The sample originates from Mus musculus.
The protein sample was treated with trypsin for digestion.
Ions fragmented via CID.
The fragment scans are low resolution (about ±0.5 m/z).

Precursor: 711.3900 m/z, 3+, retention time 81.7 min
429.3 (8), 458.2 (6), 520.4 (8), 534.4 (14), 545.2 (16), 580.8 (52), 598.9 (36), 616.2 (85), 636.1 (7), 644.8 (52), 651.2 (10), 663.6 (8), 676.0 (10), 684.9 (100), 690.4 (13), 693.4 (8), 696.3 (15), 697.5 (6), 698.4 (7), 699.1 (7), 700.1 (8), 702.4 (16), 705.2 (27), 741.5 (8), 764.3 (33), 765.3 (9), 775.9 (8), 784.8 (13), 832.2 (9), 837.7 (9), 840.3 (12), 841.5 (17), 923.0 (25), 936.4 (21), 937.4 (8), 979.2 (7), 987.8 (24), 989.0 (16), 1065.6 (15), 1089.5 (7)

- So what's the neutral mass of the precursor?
  From (m/z − 1.00728) × 3 we get 2131.148 Da.

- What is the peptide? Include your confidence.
  [+229.1629]-LDRENPLEGDISIYLR (confident)

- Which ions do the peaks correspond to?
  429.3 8 b5 2+
458.2 6 b2
520.4 8 ?
534.4 14 b7 2+
545.2 16 ?
580.8 52 y10-H2O 2+
598.9 36 b8 2+
616.2 85 ?
636.1 7 ?
644.8 52 ?
651.2 10 y5
663.6 8 ?
676.0 10 b10-H2O 2+
684.9 100 b10 2+
690.4 13 ?
693.4 8 ?
696.3 15 ?
697.5 6 ?
698.4 7 ?
699.1 7 ?
700.1 8 ?
702.4 16 ?
705.2 27 ?
741.5 8 b11 2+
764.3 33 y6
765.3 9 y6 isotope
775.9 8 b12-H2O 2+
784.8 13 b12 2+
832.2 9 ?
837.7 9 y14 2+
840.3 12 b5-NH3
841.5 17 b13 2+
923.0 25 b14 2+
936.4 21 y8 or b6-H2O
937.4 8 ?
979.2 7 b15 2+
987.8 24 ?
989.0 16 ?
1065.6 15 y9
1089.5 7 ?

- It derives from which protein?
  Protocadherin Fat 3 (Fat3, Q8BNA6), residues 2557 to 2572.

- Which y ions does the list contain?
  y5, y6, y9 and y14.

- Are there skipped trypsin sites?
  The peptide has 1, after R3.

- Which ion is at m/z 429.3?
  That's b5 2+ at m/z 429.3, in other words the first 5 residues (LDREN), charge 2+.